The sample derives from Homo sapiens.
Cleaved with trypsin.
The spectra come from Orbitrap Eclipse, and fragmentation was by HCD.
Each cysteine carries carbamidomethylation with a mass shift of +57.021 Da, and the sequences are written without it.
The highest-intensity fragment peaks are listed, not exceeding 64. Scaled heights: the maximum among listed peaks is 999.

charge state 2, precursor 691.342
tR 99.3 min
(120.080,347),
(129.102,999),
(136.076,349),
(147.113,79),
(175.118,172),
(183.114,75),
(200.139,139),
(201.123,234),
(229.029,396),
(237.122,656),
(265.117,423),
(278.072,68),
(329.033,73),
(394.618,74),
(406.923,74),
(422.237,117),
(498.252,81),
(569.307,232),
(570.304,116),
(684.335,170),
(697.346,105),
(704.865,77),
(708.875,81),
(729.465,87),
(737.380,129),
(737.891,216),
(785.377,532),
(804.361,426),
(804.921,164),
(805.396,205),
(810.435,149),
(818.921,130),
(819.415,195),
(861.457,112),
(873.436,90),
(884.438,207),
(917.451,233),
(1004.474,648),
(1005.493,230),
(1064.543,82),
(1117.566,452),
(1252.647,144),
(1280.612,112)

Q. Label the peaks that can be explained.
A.
y1+ +R 175.118
y6+ 804.361
y7+ +L 917.451
y8+ +S 1004.474
y9+ +L 1117.566
y10+ +Y 1280.612
b2+ +TY 265.117
a2+ 237.122
Imm-F 120.080
Imm-Y 136.076

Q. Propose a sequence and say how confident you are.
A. TYLSLGFYFDR - 99%

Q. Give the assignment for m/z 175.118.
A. The ion observed at m/z 175.118 is y1+. It represents the last residue (R), charge 1+.

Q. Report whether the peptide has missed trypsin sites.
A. No missed sites.

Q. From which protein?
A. Ferritin light chain (FTL, P02792), residues 30 to 40.

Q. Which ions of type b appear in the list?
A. b2.